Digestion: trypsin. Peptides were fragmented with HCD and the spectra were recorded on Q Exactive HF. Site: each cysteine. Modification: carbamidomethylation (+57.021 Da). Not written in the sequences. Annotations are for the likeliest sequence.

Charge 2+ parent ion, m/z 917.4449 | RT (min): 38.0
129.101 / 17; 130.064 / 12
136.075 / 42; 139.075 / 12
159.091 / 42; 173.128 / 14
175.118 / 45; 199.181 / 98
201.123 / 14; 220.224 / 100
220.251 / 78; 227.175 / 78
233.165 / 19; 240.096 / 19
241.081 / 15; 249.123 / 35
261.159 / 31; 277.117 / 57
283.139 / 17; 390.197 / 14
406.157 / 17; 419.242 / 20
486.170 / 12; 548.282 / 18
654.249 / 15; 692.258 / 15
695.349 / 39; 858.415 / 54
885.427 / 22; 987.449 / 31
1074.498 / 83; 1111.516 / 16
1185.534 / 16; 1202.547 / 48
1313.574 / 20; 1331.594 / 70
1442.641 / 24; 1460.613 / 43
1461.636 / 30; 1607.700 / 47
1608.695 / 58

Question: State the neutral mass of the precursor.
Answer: 1832.875 Da, which is the difference m/z − 1.00728 multiplied by 2.

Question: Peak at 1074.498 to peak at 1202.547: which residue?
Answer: The two peaks differ by 128.049; this matches glutamine (Q), residue mass 128.059.

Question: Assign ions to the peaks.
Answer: 199.181 a2, 1074.498 y8, 227.175 b2, 1331.594 y10, 1608.695 y12+i, 277.117 int FE, 858.415 y6, 1202.547 y9, 1607.700 y12, 175.118 y1, 1460.613 y11, 136.075 imm(Y), 695.349 y5, 249.123 int FE-CO, 261.159 int LF, 987.449 y7, 1313.574 y10-H2O, 419.242 y3, 233.165 int LF-CO, 548.282 y4, 406.157 int FEE, 1185.534 y9-NH3

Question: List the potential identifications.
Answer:
1. ILFEEQSEYFEMLR	99%

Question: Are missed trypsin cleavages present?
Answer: Count: 0.

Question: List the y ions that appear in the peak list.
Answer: y1, y3, y4, y5, y6, y7, y8, y9, y10, y11 and y12.